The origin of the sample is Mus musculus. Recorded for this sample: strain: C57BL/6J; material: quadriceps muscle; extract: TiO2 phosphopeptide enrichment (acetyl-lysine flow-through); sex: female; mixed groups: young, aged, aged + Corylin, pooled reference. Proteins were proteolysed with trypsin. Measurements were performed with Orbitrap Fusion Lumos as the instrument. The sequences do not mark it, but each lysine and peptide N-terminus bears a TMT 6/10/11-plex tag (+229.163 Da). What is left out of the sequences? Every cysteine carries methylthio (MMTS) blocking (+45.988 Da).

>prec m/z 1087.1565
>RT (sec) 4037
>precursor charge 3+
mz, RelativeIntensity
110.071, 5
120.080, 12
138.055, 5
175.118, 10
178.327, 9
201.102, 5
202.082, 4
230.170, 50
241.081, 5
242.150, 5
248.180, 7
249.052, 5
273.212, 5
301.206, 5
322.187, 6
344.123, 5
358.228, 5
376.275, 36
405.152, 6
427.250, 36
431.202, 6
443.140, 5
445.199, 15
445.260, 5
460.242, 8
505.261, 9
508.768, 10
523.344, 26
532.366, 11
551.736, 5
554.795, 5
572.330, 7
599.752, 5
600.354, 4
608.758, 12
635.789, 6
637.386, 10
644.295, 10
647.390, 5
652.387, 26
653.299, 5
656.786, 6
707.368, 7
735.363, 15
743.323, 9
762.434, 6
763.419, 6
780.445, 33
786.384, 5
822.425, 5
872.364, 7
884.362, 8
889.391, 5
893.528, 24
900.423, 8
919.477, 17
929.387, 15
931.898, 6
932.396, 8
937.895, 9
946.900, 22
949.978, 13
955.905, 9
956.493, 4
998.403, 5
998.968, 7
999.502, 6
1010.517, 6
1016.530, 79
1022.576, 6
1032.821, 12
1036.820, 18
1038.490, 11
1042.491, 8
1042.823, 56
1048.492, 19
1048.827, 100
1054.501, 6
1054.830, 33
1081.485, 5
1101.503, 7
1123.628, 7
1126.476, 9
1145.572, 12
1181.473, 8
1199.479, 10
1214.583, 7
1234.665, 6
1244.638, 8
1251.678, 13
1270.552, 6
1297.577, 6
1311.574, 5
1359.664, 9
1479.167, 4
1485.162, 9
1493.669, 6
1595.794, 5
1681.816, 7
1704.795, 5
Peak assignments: y8 1016.530, tag ion 230.170, b3-H3PO4 427.250, y7 919.477, b5 735.363, y9 1145.572, Imm-F 120.080, y1 175.118, b5-H3PO4 637.386, y8++ 508.768, b9 1199.479, y11 1359.664, y10 1244.638, y7++ 460.242, b9-H2O 1181.473, b7-H3PO4 900.423, b6 884.362, a5 707.368, b10-H3PO4 1214.583, b9-H3PO4 1101.503, y4 572.330, y2 322.187, y8-NH3 999.502, b6-H3PO4 786.384, b2 358.228, y6 822.425, a1 273.212, Imm-H 110.071, b7 998.403, b1 301.206, y14 1704.795
Candidate sequences:
1. AGS[Phospho]PLCNSNLQDSEEDVEPPSYHLFR - 0.90
Mods: phosphorylation on S3
Mass error: +8.4 ppm
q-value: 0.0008
Protein match: Rho GTPase-activating protein 35 (Arhgap35, Q91YM2)
Position in protein: 973-998